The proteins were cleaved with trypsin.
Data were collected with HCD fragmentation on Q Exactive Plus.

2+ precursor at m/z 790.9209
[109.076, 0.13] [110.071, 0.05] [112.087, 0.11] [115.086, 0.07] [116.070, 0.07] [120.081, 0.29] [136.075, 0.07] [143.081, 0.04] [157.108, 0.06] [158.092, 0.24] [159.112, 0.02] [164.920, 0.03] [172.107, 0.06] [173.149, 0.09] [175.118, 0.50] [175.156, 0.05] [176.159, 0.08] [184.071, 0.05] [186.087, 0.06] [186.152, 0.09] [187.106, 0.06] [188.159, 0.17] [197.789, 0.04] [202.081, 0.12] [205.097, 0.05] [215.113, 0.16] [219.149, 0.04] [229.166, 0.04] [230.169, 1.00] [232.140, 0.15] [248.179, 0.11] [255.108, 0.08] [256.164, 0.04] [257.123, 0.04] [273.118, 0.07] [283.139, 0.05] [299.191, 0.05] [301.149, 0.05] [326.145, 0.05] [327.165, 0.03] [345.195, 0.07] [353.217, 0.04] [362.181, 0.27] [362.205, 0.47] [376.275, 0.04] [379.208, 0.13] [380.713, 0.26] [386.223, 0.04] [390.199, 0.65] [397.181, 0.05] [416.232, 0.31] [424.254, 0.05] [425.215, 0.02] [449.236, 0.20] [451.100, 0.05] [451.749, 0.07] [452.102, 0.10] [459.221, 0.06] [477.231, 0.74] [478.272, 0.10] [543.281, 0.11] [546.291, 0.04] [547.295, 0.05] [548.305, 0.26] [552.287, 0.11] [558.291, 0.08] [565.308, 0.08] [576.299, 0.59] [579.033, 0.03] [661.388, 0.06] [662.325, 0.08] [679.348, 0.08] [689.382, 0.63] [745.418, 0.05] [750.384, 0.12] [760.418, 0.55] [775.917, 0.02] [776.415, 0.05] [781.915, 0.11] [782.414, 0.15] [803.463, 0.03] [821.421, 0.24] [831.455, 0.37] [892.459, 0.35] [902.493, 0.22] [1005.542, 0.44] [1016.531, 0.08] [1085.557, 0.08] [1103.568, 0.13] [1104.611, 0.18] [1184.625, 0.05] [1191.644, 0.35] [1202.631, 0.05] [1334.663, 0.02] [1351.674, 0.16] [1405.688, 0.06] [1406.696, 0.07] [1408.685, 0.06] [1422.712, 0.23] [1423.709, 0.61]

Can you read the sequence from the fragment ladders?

The precursor is at m/z 790.9209, its charge is 2+, and its neutral mass is 1579.827 Da.

Reading the y ions from the C-terminus, with water plus a proton (19.018) as the start:
y1 175.118: +156.100 = R
y2 232.140: +57.022 = G
y3 379.208: +147.068 = F
y4 478.272: +99.064 = V
y5 565.308: +87.036 = S
y6 679.348: +114.040 = N
y7 750.384: +71.036 = A
y8 821.421: +71.037 = A
y9 892.459: +71.038 = A
y10 1005.542: +113.083 = L/I
y11 1104.611: +99.069 = V
y12 1191.644: +87.033 = S
What is left from the last y ion to MH+: 389.19 = C(+57.02) with the terminal +229.16

b ions, from the N-terminus, starting at a proton (1.007):
b1 390.199: +389.192 = C(+57.02) with the terminal +229.16
b2 477.231: +87.032 = S
b3 576.299: +99.068 = V
b4 689.382: +113.083 = L/I
b5 760.418: +71.036 = A
b6 831.455: +71.037 = A
b7 902.493: +71.038 = A
b8 1016.531: +114.038 = N
b9 1103.568: +87.037 = S
b10 1202.631: +99.063 = V
Mass difference, last b ion to MH+ minus H2O: 360.19 = a gap, left open

matched_peptide = [TMT6plex]-C[Carbamidomethyl]SVLAAANSVFGR; calculated_mass = 1579.834 Da. Note that the steps do not separate L from I.

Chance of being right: 99%
Fragment ions: {"imm(R-NH3)": 112.087, "internal AA-CO": 115.086, "imm(F)": 120.081, "internal AA": 143.081, "y1-H2O": 157.108, "y1-NH3": 158.092, "internal SV-CO": 159.112, "y1": 175.118, "internal NS-H2O": 184.071, "internal AN": 186.087, "internal SV": 187.106, "internal NS": 202.081, "internal FG": 205.097, "y2-NH3": 215.113, "intact tag": 230.169, "y2": 232.140, "internal ANS-H2O": 255.108, "internal LAA": 256.164, "internal AAN": 257.123, "internal ANS": 273.118, "internal NSV-H2O": 283.139, "internal NSV": 301.149, "y3-NH3": 362.181, "a1": 362.205, "y3": 379.208, "b1": 390.199, "a2": 449.236, "b2-H2O": 459.221, "b2": 477.231, "y4": 478.272, "y5-H2O": 547.295, "a3": 548.305, "b3-H2O": 558.291, "y5": 565.308, "b3": 576.299, "a4": 661.388, "y6-NH3": 662.325, "y6": 679.348, "b4": 689.382, "y7": 750.384, "b5": 760.418, "precursor-H2O^2": 781.915, "precursor-NH3^2": 782.414, "a6": 803.463, "y8": 821.421, "b6": 831.455, "y9": 892.459, "b7": 902.493, "y10": 1005.542, "b8": 1016.531, "b9-H2O": 1085.557, "b9": 1103.568, "y11": 1104.611, "b10-H2O": 1184.625, "y12": 1191.644, "b10": 1202.631}